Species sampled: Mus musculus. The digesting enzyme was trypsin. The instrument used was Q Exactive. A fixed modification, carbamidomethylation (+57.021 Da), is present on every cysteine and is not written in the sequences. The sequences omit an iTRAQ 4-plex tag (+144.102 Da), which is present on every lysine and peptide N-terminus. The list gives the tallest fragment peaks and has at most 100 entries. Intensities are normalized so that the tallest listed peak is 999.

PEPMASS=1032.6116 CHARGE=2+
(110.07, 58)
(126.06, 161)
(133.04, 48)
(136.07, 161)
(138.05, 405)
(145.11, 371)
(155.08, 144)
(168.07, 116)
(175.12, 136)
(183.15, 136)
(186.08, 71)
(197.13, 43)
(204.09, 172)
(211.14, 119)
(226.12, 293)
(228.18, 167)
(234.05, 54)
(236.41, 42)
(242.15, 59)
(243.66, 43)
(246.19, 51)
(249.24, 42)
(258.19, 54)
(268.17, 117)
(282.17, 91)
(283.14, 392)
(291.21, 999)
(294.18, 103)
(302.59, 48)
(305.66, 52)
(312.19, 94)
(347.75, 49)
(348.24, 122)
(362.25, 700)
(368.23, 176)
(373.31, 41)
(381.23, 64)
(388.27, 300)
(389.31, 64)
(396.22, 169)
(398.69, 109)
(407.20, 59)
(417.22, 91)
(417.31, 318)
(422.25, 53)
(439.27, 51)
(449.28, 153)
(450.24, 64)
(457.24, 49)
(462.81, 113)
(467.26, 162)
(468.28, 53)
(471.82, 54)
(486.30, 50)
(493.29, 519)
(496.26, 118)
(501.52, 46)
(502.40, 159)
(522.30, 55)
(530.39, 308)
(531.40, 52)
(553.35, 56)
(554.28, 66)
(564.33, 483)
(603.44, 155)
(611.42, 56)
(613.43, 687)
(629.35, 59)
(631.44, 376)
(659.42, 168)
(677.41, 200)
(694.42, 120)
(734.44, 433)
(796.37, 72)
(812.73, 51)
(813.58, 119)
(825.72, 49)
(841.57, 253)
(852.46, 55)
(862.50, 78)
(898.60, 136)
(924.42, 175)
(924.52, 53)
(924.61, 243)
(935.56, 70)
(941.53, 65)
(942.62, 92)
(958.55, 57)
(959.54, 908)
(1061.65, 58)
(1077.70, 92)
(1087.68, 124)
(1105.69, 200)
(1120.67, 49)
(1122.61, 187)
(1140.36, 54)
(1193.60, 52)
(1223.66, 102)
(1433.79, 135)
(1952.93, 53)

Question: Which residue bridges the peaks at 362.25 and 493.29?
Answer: Observed difference: 131.04. Matching residue: methionine (M). Residue mass: 131.04.

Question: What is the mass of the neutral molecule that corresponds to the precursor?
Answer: First m/z − 1.00728, then × 2: 2063.209 Da.

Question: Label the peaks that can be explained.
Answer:
| m/z | ion |
|---|---|
| 136.07 | imm Y |
| 145.11 | tag ion |
| 183.15 | int. PI-28 |
| 211.14 | int. PI |
| 226.12 | int. PQ |
| 242.15 | int. GLA |
| 283.14 | int. PQG |
| 291.21 | y1 |
| 294.18 | int. LTP-18 |
| 312.19 | int. LTP |
| 362.25 | y2 |
| 389.31 | a1 |
| 396.22 | int. PQGL |
| 417.31 | b1 |
| 467.26 | int. PQGLA |
| 493.29 | y3 |
| 502.40 | a2 |
| 530.39 | b2 |
| 553.35 | b7^2 |
| 564.33 | y4 |
| 603.44 | a3 |
| 613.43 | b3-18 |
| 631.44 | b3 |
| 677.41 | y5 |
| 694.42 | b10^2 |
| 734.44 | y6 |
| 813.58 | a5 |
| 841.57 | b5 |
| 862.50 | y7 |
| 924.61 | b6-18 |
| 942.62 | b6 |
| 959.54 | y8 |
| 1077.70 | a7 |
| 1087.68 | b7-18 |
| 1105.69 | b7 |
| 1122.61 | y9 |
| 1223.66 | y10 |
| 1433.79 | y12 |

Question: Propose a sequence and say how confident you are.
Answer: KLTPITYPQGLAMAK
Confidence: high

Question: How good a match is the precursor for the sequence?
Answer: The calculated value is m/z 1032.6162, and the resulting error is -4.5 ppm.

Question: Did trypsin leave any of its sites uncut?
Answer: The chain stayed uncut after K1, which makes 1.